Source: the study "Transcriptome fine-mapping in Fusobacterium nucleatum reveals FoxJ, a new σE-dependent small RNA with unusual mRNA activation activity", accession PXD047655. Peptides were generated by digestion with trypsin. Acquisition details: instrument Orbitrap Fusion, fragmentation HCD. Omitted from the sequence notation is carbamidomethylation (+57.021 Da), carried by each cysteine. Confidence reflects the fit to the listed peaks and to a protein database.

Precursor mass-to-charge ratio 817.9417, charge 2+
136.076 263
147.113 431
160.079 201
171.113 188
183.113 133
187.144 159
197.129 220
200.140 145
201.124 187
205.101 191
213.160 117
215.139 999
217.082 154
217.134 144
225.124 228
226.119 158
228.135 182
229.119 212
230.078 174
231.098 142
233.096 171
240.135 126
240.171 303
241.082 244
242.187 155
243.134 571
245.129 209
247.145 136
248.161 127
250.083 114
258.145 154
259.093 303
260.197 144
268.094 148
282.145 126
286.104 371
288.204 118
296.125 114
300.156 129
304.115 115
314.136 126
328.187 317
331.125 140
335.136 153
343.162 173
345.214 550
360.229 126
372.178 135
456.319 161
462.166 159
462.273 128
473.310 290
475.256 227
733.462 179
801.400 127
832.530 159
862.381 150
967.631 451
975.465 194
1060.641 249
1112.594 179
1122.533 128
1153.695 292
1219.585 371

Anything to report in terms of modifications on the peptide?
None.

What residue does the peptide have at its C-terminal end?
The residue is lysine (K).

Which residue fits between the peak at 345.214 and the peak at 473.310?
The spacing of 128.096 matches lysine (K), whose residue mass is 128.095.

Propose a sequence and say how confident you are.
1. MTDNIDIVFLKPTK, confident

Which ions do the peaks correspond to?
- 147.11: y1
- 248.16: y2
- 345.21: y3
- 473.31: y4
- 733.46: y6
- 832.53: y7
- 1060.64: y9
- 233.10: b2
- 462.17: b4
- 328.19: y3-NH3
- 205.10: a2
- 331.13: internal TDN
- 343.16: internal DNI
- 360.23: internal IVF
- 475.26: internal DIVF

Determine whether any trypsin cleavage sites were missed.
Missed sites: 0.

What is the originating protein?
Cell division protein SepF (HMPREF0397_0089, D5RA54), residues 1 to 14.